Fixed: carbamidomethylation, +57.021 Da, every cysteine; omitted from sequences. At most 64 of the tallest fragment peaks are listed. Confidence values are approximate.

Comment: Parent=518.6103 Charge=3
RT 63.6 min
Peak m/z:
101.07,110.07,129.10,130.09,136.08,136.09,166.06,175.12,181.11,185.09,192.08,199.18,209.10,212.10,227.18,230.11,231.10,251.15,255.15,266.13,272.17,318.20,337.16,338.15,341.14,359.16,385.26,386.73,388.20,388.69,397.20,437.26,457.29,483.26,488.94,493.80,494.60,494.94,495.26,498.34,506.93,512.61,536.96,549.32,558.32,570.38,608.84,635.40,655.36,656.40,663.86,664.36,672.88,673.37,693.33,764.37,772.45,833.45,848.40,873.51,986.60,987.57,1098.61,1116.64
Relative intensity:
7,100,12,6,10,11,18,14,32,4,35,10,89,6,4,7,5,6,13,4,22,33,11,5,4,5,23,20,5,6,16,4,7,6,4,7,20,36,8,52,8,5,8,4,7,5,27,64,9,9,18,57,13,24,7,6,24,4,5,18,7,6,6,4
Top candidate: AHQ(deam)TELTHHLLPR
Conf.: very strong
Modifications: deamidation on Q3
Chemical formula: C68H108N22O20
Bonds covered: 12 of 12
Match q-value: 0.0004
Measured neutral mass: 1552.809 Da
What each peak is:
ion	m/z
y1 +R	175.12
y2 +P	272.17
y3 +L	385.26
y4 +L	498.34
y5 +H	635.40
y5^2	318.20
y6 +H	772.45
y6^2	386.73
y7 +T	873.51
y7^2	437.26
y8 +L	986.60
y8^2	493.80
y9^2 +E	558.32
y10^2 +T	608.84
y11^2 +Q(deam)	673.37
y12^3 +H	494.94
b2 +AH	209.10
b3 +Q(deam)	338.15
y2-NH3	255.15
y9-NH3	1098.61
y9-H2O^2	549.32
y11-H2O^2	664.36
a2	181.11
p-H2O^3	512.61
internal-LL-CO	199.18
internal-LL	227.18
internal-Q(deam)T	231.10
internal-HL	251.15
immonium H	110.07

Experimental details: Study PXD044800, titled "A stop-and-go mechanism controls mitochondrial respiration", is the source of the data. Sample source (organism): Saccharomyces cerevisiae. Recorded for this sample: material: mitochondria. Proteins were digested with trypsin. Acquired on Orbitrap Exploris 480.